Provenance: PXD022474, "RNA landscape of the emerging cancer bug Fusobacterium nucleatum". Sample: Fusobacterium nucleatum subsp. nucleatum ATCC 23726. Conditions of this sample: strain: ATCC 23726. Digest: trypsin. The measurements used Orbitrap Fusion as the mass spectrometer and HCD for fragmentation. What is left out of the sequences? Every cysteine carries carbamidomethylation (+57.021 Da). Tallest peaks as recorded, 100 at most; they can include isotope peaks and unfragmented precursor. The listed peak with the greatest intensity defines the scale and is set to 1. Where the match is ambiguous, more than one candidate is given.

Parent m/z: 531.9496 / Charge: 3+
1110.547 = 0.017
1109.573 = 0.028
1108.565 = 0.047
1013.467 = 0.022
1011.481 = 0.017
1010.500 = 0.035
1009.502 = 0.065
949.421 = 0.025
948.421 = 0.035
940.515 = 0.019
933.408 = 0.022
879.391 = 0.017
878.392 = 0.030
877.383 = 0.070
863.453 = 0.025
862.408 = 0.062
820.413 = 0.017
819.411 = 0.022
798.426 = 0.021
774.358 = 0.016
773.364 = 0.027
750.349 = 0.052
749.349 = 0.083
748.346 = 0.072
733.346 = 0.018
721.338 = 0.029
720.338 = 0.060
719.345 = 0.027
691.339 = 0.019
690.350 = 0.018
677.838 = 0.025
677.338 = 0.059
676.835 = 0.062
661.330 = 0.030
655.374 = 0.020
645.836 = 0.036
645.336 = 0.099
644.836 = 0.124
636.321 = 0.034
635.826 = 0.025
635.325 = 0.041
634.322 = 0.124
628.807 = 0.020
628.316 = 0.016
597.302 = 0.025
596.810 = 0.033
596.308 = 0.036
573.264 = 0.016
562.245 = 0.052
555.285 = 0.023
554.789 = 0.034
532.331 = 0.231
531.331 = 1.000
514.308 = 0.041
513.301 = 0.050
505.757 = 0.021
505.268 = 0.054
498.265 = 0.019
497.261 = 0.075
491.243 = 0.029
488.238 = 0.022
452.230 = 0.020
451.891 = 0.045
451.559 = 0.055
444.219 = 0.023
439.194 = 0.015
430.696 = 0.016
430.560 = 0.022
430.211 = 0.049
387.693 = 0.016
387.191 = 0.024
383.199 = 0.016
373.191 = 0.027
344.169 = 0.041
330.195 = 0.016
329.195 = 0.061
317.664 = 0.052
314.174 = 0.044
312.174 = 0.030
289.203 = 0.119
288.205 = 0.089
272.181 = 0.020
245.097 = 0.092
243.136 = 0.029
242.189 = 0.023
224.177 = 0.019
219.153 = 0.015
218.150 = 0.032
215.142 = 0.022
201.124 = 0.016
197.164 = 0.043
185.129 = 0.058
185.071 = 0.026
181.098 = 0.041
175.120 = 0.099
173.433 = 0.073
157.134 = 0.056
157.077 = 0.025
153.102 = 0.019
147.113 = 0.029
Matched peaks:
y1	175.12
y4	497.26
y5	634.32
y5^2	317.66
y6	749.35
y8	1009.50
y9	1108.57
y9^2	554.79
y11^2	676.84
y11^3	451.56
b2	242.19
y11-CH4SO^2	644.84
b2-H2O	224.18
int(PM(ox)V)	344.17
int(PM(ox)VFLN(deam))	719.35
y11^3 M+1	451.89
y4 M+1	498.27
y5 M+1	635.33
y11-CH4SO^2 M+1	645.34
y11-CH4SO^2 M+2	645.84
y11^2 M+1	677.34
y11^2 M+2	677.84
y6 M+1	750.35
y8 M+1	1010.50
y9 M+1	1109.57
Best hit: KIPM(ox)VFLN(deam)HGQHR - confident, 98%
Modifications: oxidation on M4 and deamidation on N8 | Elemental formula: C71H112N22O18S | Theoretical neutral mass: 1592.8246 Da | Precursor error: +1.5 ppm | Share of listed intensity explained: 27% | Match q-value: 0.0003 | Protein: 2-hydroxyglutaryl-CoA dehydratase D-component (hgdB, D5RC19)